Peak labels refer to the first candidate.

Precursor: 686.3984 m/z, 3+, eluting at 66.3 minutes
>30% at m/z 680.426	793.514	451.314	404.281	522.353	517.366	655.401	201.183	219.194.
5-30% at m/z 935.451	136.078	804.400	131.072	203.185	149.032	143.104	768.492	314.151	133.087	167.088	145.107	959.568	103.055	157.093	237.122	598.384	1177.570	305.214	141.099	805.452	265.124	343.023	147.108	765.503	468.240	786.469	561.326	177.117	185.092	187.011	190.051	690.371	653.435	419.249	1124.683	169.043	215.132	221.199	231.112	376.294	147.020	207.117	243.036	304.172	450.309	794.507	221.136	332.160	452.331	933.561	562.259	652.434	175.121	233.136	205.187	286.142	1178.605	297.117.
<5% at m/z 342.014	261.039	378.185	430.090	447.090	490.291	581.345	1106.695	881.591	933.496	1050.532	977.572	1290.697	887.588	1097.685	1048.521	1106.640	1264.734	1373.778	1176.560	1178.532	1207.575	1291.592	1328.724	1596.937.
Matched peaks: 680.426 b(3), 793.514 b(4), 451.314 y(1), 404.281 b(1), 522.353 y(2), 517.366 b(2), 136.078 imm(Y), 314.151 int(PSF-H2O), 305.214 cleaved tag, 786.469 y(4), 1124.683 b(7), 332.160 int(PSF), 652.434 a(3), 1106.640 b(7)-H2O
Peptide candidates: {"(itraq8)-VLYLPSFFTYAK(itraq8)": "high, 99%"}
Modifications: an iTRAQ 8-plex tag on the N-terminus and an iTRAQ 8-plex tag on K12
Formula: C88[13C]14H153N19[15N]2O23
Explained intensity: 39%
Taxon: Homo sapiens
Neutral mass: 2056.173 Da
Probably mixed in: (itraq8)-NAAENMLEILGFK(itraq8) [z=3] - 490.291 b(2), 561.326 b(3), 598.384 y(2), 690.371 b(4), 768.492 y(4), 935.451 b(6)

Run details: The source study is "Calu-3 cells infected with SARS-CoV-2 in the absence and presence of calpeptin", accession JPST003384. The sample is from Homo sapiens. Conditions of this sample: strain: Calu-3; material: cells. Digestion of the proteins employed trypsin. Spectra were acquired on TripleTOF 5600.